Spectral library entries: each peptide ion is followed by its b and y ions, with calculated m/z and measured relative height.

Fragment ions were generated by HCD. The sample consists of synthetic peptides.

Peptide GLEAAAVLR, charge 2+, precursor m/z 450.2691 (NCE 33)
171.1128 (907) (b2)
175.1190 (613) (y1)
288.2030 (385) (y2)
300.1554 (237) (b3)
387.2714 (290) (y3)
442.2296 (101) (b5)
458.3085 (474) (y4)
513.2667 (111) (b6)
529.3456 (804) (y5)
600.3828 (979) (y6)
729.4254 (999) (y7)

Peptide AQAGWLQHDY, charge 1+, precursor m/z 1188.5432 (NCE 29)
182.0812 (46) (y1)
200.1030 (72) (b2)
271.1401 (35) (b3)
328.1616 (104) (b4)
434.1670 (999) (y3)
514.2408 (253) (b5)
562.2256 (282) (y4)
627.3250 (339) (b6)
675.3097 (429) (y5)
755.3835 (202) (b7)
861.3890 (151) (y6)
892.4424 (303) (b8)
918.4105 (233) (y7)
989.4476 (425) (y8)
1007.4694 (469) (b9)

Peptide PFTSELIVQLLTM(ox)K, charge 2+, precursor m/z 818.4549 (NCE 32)
147.1128 (152) (y1)
245.1284 (999) (b2)
294.1482 (218) (y2)
346.1761 (535) (b3)
395.1959 (561) (y3)
433.2082 (88) (b4)
508.2799 (248) (y4)
562.2507 (363) (b5)
621.3640 (233) (y5)
675.3348 (644) (b6)
749.4226 (362) (y6)
788.4189 (280) (b7)
848.4910 (554) (y7)
887.4873 (159) (b8)
961.5751 (432) (y8)
1015.5459 (90) (b9)
1074.6592 (296) (y9)
1128.6299 (133) (b10)
1203.7018 (94) (y10)
1290.7338 (327) (y11)
1391.7814 (372) (y12)

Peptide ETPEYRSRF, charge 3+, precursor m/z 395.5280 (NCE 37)
166.0863 (106) (y1)
231.0975 (43) (b2)
283.1639 (42) (y4++)
322.1874 (44) (y2)
364.6956 (862) (y5++)
409.2194 (215) (y3)
429.2169 (785) (y6++)
477.7432 (999) (y7++)
528.2671 (30) (y8++)

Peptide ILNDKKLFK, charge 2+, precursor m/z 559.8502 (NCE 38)
147.1128 (843) (y1)
227.1754 (469) (b2)
294.1812 (581) (y2)
332.2312 (60) (y5++)
341.2183 (83) (b3)
389.7447 (40) (y6++)
407.2653 (410) (y3)
446.7662 (360) (y7++)
456.2453 (89) (b4)
503.3082 (440) (y8++)
535.3602 (581) (y4)
584.3402 (50) (b5)
663.4552 (476) (y5)
712.4352 (403) (b6)
778.4822 (470) (y6)
825.5193 (134) (b7)
892.5251 (999) (y7)
972.5877 (41) (b8)
1005.6091 (349) (y8)

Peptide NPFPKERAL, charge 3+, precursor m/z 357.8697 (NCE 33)
132.1019 (78) (y1)
308.6925 (53) (y5++)
357.2189 (999) (y6++)
359.2401 (125) (y3)
430.7531 (88) (y7++)
488.2827 (648) (y4)
616.3777 (656) (y5)
713.4304 (576) (y6)
860.4988 (50) (y7)

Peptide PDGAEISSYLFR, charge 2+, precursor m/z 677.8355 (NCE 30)
175.1190 (297) (y1)
213.0870 (532) (b2)
270.1085 (331) (b3)
322.1874 (76) (y2)
341.1456 (355) (b4)
435.2714 (77) (y3)
470.1881 (515) (b5)
583.2722 (213) (b6)
685.3668 (210) (y5)
772.3988 (999) (y6)
885.4828 (747) (y7)
1014.5255 (598) (y8)
1085.5626 (91) (y9)
1142.5841 (577) (y10)
1257.6110 (539) (y11)

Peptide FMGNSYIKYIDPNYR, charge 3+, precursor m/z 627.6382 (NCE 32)
175.1190 (175) (y1)
275.1426 (33) (y4++)
279.1162 (75) (b2)
336.1376 (22) (b3)
452.2252 (25) (y3)
534.7773 (76) (y8++)
549.2780 (999) (y4)
591.3193 (50) (y9++)
664.3049 (123) (y5)
672.8510 (20) (y10++)
716.3670 (45) (y11++)
777.3890 (135) (y6)
801.8992 (302) (y13++)
867.4194 (155) (y14++)
940.4523 (288) (y7)
941.4550 (108) (b8)
1068.5472 (217) (y8)
1181.6313 (42) (y9)

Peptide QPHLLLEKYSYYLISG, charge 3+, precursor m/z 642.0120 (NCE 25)
163.0713 (999) (y2)
226.1186 (25) (b2)
276.1554 (143) (y3)
389.2395 (13) (y4)
476.2616 (12) (b4)
589.3456 (44) (b5)
605.3350 (12) (b10++)
686.8666 (86) (b11++)
702.4297 (58) (b6)
768.3983 (445) (b12++)
824.9403 (840) (b13++)
831.4723 (81) (b7)
849.9587 (13) (y14++)
881.4824 (245) (b14++)
959.5673 (15) (b8)
1122.6306 (28) (b9)

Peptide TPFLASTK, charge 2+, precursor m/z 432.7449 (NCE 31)
147.1128 (186) (y1)
199.1077 (153) (b2)
248.1605 (53) (y2)
333.6947 (18) (y6++)
335.1925 (103) (y3)
346.1761 (73) (b3)
382.2211 (999) (y7++)
406.2296 (230) (y4)
459.2602 (23) (b4)
519.3137 (347) (y5)
666.3821 (575) (y6)
763.4349 (130) (y7)

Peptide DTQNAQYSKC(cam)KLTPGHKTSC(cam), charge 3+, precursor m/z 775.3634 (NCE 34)
179.0485 (999) (y1)
217.0819 (219) (b2)
266.0805 (206) (y2)
316.6447 (28) (y5++)
345.1405 (103) (b3)
367.1282 (67) (y3)
393.6818 (219) (y7++)
459.1834 (126) (b4)
495.2232 (284) (y4)
518.7383 (13) (b9++)
530.2205 (257) (b5)
564.7952 (17) (y10++)
632.2820 (135) (y5)
644.8105 (61) (y11++)
658.2791 (34) (b6)
662.8011 (22) (b11++)
689.3035 (128) (y6)
708.8580 (39) (y12++)
719.3432 (48) (b12++)
752.3740 (103) (y13++)
769.8670 (29) (b13++)
786.3563 (934) (y7)
821.3424 (18) (b7)
833.9056 (93) (y14++)
887.4040 (266) (y8)
897.9349 (53) (y15++)
933.4535 (101) (y16++)
979.4811 (29) (b17++)
990.4749 (154) (y17++)
1000.4880 (73) (y9)
1054.5043 (25) (y18++)
1128.5830 (34) (y10)
1288.6136 (29) (y11)

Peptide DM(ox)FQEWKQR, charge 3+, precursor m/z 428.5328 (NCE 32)
175.1190 (390) (y1)
216.1399 (79) (y3++)
263.0696 (193) (b2)
303.1775 (999) (y2)
309.1795 (406) (y4++)
373.7008 (38) (y5++)
410.1380 (28) (b3)
431.2725 (833) (y3)
437.7301 (170) (y6++)
511.2643 (455) (y7++)
584.7820 (15) (y8++)
617.3518 (502) (y4)
746.3944 (567) (y5)
874.4530 (99) (y6)